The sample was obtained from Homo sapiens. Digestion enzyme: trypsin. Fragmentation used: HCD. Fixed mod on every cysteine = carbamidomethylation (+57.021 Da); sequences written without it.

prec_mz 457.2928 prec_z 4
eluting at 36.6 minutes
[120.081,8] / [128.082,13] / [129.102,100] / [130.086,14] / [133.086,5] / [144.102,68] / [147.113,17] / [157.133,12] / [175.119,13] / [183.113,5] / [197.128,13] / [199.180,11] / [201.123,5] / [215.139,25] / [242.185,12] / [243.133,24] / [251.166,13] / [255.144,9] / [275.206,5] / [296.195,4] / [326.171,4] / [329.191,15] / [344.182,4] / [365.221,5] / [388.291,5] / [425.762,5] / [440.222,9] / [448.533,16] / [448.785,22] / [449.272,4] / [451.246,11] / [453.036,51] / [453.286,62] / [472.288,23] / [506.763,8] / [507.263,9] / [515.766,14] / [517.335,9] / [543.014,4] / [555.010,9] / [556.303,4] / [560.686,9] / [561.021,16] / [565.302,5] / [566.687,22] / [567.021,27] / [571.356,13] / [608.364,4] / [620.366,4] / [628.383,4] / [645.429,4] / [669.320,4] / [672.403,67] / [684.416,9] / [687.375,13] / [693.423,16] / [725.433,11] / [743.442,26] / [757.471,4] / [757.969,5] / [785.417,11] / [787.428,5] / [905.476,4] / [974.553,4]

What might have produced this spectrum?
KALKGLLKEAEKELKK
Conf.: confident

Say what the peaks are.
129.102 [y1-H2O], 453.286 [prec-NH3^4 M+1], 453.036 [prec-NH3^4], 567.021 [y15^3 M+1], 566.687 [y15^3], 147.113 [y1], 561.021 [b15^3 M+1], 693.423 [y12^2], 130.086 [y1-NH3], 517.335 [y4], 684.416 [y12-H2O^2], 560.686 [b15^3], 183.113 [b2-NH3], 757.969 [y13^2 M+1], 275.206 [y2], 388.291 [y3], 543.014 [y14^3], 974.553 [y8], 645.429 [y5], 608.364 [y10^2], 757.471 [y13^2], 296.195 [b3-NH3]

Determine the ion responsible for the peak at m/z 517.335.
That peak, m/z 517.335, is y4: the last 4 residues (ELKK), charge 1+.

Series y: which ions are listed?
y1, y2, y3, y4, y5, y8, y10, y12, y13, y14 and y15.

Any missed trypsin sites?
5, C-terminal to K1, K4, K8, K12 and K15.

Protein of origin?
Probable E3 ubiquitin-protein ligase DTX3 (DTX3, Q8N9I9), residues 80 to 95.